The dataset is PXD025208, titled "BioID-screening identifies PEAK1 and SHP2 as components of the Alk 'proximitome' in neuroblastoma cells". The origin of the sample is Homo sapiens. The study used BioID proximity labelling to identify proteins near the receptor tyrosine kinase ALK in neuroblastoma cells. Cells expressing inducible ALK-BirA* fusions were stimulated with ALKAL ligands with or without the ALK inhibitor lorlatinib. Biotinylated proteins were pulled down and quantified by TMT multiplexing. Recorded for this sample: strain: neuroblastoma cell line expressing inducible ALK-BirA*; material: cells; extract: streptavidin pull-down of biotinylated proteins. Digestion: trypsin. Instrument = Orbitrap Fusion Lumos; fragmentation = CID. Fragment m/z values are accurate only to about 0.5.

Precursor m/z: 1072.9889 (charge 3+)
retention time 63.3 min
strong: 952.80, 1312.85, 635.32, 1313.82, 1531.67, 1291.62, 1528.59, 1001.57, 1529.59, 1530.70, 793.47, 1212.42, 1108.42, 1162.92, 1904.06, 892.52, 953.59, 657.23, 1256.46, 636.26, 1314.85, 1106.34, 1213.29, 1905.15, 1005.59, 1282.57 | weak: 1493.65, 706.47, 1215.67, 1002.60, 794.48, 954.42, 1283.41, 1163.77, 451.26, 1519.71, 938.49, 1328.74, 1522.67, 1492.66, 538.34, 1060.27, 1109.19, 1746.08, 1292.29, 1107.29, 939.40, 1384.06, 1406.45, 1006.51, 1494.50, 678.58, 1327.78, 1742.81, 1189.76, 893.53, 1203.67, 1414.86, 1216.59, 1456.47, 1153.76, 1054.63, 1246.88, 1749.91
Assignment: (tmtpro)-TK(tmtpro)YPTQSGK(tmtpro)PPLLVSAPSK(tmtpro) as its M+1 isotope, 85%
Modified residues: a TMTpro tag on the N-terminus, a TMTpro tag on K2, a TMTpro tag on K9 and a TMTpro tag on K19 | Chemical formula: C123[13C]28H251N27[15N]8O39 | Theoretical neutral mass: 3214.9436 Da | Intensity explained: 67% | Backbone bonds with an ion: 13 of 18 | From protein: ATP-dependent RNA helicase DDX24 (DDX24, Q9GZR7) | Position in protein: 807-825 | Neutral mass: 3215.945 Da (M+1 peak) | Residues whose order the peaks leave open: T1-K2, P4-Q6, G8-K9, P11-L12
Peak identities: 451.26 (y1) | 538.34 (y2) | 635.32 (y3) | 636.26 (y3 M+1) | 657.23 (y10++) | 706.47 (y4) | 793.47 (y5) | 794.48 (y5 M+1) | 892.52 (y6) | 893.53 (y6 M+1) | 952.80 (b9++) | 1001.57 (b3) | 1002.60 (b3 M+1) | 1005.59 (y7) | 1006.51 (y7 M+1) | 1106.34 (b12++) | 1108.42 (y16++) | 1153.76 (b13-H2O++) | 1162.92 (b13++) | 1189.76 (y17++) | 1212.42 (b14++) | 1215.67 (y9) | 1216.59 (y9 M+1) | 1246.88 (b15-H2O++) | 1282.57 (b16-H2O++ or b16-NH3++) | 1291.62 (b16++) | 1312.85 (y10) | 1313.82 (y10 M+1) | 1327.78 (b6) | 1414.86 (b7) | 1904.06 (b9) | 1905.15 (b9 M+1)